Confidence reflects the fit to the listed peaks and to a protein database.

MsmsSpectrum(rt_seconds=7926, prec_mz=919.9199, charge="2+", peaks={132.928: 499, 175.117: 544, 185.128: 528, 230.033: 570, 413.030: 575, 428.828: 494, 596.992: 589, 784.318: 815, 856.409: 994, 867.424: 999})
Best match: AIESVDNNVINSM(+15.99)C(+57.02)TR (prob. 60%); else anything else (prob. 40%)
Measured neutral mass: 1837.825 Da
Assignments: 175.117 = y1, 185.128 = b2, 784.318 = y6

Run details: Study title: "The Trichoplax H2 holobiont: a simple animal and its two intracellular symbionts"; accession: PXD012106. Material from Trichoplax sp. H2 was analysed. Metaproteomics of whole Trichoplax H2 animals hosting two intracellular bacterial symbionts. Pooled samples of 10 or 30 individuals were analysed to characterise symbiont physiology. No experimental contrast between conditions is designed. Conditions of this sample: material: whole animals. Digestion of the proteins employed trypsin. Acquisition details: instrument Q Exactive, fragmentation HCD.